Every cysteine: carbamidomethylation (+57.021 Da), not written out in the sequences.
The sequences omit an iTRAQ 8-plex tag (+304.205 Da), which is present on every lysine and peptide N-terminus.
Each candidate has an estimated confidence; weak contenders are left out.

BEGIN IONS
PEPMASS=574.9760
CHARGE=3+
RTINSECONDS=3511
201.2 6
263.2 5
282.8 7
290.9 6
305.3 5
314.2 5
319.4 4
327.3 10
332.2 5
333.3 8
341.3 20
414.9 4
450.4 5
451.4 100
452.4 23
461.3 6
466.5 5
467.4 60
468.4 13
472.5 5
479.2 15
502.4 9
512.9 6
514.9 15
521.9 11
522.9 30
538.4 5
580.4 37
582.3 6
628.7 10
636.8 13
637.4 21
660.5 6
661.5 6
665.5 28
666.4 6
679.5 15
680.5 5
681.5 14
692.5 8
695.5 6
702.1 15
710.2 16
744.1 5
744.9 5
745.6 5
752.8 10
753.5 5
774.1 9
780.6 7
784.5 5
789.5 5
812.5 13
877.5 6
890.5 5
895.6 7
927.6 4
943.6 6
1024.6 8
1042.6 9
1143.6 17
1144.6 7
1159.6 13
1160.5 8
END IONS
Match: M(diox)NVFDTDLK
Match confidence: highly likely
Theoretical neutral mass: 1721.9119 Da
Share of listed intensity explained: 48%
Protein match: Sarcoplasmic/endoplasmic reticulum calcium ATPase 3 (Atp2a3, P18596)
Precursor neutral mass: 1721.906 Da
Order taken from the database: none
Peak assignments: {"282.8": "y2++", "341.3": "b3++", "414.9": "b4++", "451.4": "y1", "452.4": "y1 M+1", "472.5": "b5++", "512.9": "y6-H2O++", "521.9": "y6++", "522.9": "b6++", "580.4": "b7++", "582.3": "b2", "628.7": "y8++", "636.8": "b8++", "679.5": "y3", "680.5": "y3 M+1", "681.5": "b3", "780.6": "y4", "877.5": "y5-H2O", "895.6": "y5", "943.6": "b5", "1024.6": "y6-H2O", "1042.6": "y6", "1159.6": "b7", "1160.5": "b7 M+1"}

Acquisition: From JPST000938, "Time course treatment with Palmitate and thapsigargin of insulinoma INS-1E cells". The sample is from Rattus rattus. Conditions of this sample: material: INS-1E insulinoma cells; strain: INS-1E. enzyme=trypsin. MS instrument: LTQ Orbitrap Velos | fragmentation: CID. Fragment masses are of low resolution, good to about 0.5 m/z.